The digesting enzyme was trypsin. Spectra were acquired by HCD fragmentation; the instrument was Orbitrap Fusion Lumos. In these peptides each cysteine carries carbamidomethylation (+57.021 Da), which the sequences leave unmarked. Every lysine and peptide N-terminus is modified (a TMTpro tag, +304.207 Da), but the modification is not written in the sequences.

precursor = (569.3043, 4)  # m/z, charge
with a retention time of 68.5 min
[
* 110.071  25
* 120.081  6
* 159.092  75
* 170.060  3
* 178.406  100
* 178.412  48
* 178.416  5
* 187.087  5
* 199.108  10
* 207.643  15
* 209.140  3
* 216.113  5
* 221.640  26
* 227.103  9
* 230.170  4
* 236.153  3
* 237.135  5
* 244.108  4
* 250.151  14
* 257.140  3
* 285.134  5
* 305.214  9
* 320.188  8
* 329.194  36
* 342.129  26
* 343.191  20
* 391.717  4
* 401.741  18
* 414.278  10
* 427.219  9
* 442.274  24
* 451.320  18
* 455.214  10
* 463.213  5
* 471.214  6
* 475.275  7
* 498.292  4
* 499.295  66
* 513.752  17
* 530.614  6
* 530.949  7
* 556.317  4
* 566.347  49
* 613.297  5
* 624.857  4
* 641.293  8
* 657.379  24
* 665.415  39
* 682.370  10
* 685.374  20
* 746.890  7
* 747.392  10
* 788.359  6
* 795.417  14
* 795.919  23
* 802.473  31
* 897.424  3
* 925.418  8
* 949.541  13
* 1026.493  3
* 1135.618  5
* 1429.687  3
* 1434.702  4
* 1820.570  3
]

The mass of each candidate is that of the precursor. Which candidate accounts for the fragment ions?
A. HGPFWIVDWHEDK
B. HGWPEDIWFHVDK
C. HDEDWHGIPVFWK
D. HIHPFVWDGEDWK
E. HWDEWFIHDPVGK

B

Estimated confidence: 99%
Explained peaks:
H immonium 110.071
F immonium 120.081
W immonium 159.092
int PE-CO 199.108
int HV-CO 209.140
int GW-CO 216.113
b1++ 221.640
int PE 227.103
int HV 237.135
int GW 244.108
b2++ 250.151
int FH-CO 257.140
int FH 285.134
tag ion 305.214
int PED 342.129
b3++ 343.191
b4++ 391.717
y4++ 401.741
a1+ 414.278
b1+ 442.274
y1+ 451.320
int PEDI 455.214
int WFH 471.214
y5++ 475.275
b2+ 499.295
b6++ 513.752
y10+++ 530.614
y10+++ isotope 530.949
y2+ 566.347
y7++ 624.857
int PEDIW 641.293
a3+ 657.379
y3+ 665.415
y8++ 682.370
b3+ 685.374
y9++ 746.890
y9++ isotope 747.392
int PEDIWF 788.359
y10++ 795.417
y10++ isotope 795.919
y4+ 802.473
y5+ 949.541
b6+ 1026.493
y6+ 1135.618